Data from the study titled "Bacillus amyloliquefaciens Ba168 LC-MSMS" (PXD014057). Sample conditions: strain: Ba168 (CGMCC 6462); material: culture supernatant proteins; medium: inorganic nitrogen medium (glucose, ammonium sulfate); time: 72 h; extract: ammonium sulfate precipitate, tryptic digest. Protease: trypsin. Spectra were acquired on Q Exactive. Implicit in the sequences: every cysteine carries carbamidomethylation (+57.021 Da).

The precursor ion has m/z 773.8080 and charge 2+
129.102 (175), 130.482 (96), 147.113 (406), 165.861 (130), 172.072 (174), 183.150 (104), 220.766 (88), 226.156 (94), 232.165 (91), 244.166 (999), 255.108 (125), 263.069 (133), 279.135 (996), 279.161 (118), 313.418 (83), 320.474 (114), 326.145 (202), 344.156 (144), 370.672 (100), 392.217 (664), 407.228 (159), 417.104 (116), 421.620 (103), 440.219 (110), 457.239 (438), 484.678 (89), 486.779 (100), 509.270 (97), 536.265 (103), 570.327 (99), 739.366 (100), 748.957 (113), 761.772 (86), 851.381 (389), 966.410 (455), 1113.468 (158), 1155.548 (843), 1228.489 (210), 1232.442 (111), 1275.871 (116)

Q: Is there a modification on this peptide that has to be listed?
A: Yes, oxidation on M3.

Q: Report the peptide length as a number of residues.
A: The peptide has 14 residues.

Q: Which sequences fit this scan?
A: GNM(ox)DFDNGGSEYPK, probability 99%

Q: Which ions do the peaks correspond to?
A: 129.10: y1-H2O, 147.11: y1, 172.07: b2, 226.16: y2-H2O, 244.17: y2, 255.11: b3-CH4SO, 407.23: y3, 417.10: b4-NH3, 536.27: y4, 851.38: y8, 966.41: y9, 1113.47: y10, 1228.49: y11

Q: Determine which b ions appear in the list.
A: b2.